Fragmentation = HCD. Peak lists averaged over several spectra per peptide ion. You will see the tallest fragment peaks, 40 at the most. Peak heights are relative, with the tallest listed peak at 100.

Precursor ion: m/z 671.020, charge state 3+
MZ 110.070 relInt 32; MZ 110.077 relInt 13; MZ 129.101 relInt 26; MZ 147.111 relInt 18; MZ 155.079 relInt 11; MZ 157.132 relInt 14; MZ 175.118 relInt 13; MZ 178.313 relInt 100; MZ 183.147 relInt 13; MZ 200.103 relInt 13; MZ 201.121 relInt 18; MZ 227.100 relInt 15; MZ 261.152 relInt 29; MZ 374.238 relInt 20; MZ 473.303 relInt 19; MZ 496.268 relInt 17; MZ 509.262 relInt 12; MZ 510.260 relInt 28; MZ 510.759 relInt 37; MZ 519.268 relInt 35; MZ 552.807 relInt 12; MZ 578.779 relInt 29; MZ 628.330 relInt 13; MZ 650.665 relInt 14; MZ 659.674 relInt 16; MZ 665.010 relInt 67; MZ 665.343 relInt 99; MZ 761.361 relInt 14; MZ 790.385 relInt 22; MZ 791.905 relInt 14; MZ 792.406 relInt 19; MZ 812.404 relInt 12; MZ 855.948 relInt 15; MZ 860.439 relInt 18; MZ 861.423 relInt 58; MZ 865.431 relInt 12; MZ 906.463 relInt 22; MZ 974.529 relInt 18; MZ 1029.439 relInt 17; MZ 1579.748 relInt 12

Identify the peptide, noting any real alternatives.
QATKGEVVSHIASDN(deam)VLGGK, probability 99%

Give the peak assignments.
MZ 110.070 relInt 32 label Imm-H; MZ 110.077 relInt 13 label unknown; MZ 129.101 relInt 26 label y1-H2O; MZ 147.111 relInt 18 label y1; MZ 155.079 relInt 11 label unknown; MZ 157.132 relInt 14 label unknown; MZ 175.118 relInt 13 label unknown; MZ 178.313 relInt 100 label unknown; MZ 183.147 relInt 13 label unknown; MZ 200.103 relInt 13 label b2; MZ 201.121 relInt 18 label unknown; MZ 227.100 relInt 15 label unknown; MZ 261.152 relInt 29 label y3; MZ 374.238 relInt 20 label y4; MZ 473.303 relInt 19 label y5; MZ 496.268 relInt 17 label unknown; MZ 509.262 relInt 12 label unknown; MZ 510.260 relInt 28 label b10-H2O^2+; MZ 510.759 relInt 37 label b10-NH3^2+; MZ 519.268 relInt 35 label b10^2+; MZ 552.807 relInt 12 label unknown; MZ 578.779 relInt 29 label unknown; MZ 628.330 relInt 13 label y19^3+; MZ 650.665 relInt 14 label unknown; MZ 659.674 relInt 16 label unknown; MZ 665.010 relInt 67 label precursor-H2O^3+; MZ 665.343 relInt 99 label precursor-NH3^3+; MZ 761.361 relInt 14 label b15-NH3^2+; MZ 790.385 relInt 22 label y8; MZ 791.905 relInt 14 label y16^2+; MZ 792.406 relInt 19 label y16^2+ iso1; MZ 812.404 relInt 12 label unknown; MZ 855.948 relInt 15 label y17^2+; MZ 860.439 relInt 18 label unknown; MZ 861.423 relInt 58 label y9; MZ 865.431 relInt 12 label unknown; MZ 906.463 relInt 22 label y18^2+; MZ 974.529 relInt 18 label y10; MZ 1029.439 relInt 17 label unknown; MZ 1579.748 relInt 12 label unknown